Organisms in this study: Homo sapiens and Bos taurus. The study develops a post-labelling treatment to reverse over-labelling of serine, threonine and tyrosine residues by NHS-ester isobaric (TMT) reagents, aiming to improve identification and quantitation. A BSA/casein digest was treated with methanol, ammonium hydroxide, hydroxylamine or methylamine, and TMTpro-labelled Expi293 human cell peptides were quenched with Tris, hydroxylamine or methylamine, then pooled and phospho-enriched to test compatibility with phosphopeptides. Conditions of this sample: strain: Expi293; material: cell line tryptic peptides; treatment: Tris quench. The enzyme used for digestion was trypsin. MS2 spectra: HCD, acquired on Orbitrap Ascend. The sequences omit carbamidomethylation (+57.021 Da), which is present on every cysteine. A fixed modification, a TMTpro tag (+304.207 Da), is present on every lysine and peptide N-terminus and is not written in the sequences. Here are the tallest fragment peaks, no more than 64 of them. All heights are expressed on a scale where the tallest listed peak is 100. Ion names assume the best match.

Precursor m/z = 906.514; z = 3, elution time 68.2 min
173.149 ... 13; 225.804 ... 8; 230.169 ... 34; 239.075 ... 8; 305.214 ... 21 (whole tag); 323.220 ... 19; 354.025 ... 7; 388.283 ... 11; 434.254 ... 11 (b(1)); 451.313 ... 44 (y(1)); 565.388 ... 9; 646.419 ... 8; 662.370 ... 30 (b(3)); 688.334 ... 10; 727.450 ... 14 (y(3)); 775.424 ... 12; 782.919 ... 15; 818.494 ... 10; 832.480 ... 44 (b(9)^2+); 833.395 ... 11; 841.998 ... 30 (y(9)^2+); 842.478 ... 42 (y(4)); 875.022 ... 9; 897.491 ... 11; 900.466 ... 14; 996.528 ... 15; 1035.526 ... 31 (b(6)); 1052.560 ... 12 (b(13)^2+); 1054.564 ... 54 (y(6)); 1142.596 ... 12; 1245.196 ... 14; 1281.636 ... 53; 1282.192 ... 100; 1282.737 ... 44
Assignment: ELDIMEPKVPDDIYK (confidence 0.90)
Chemical formula: C105[13C]21H204N20[15N]6O36S; Monoisotopic mass: 2716.5179 Da; Explained intensity: 43%; Bond coverage: 8 of 14; Residues whose order the peaks leave open: L2-D3, I4-E6, P7-V9, P10-D11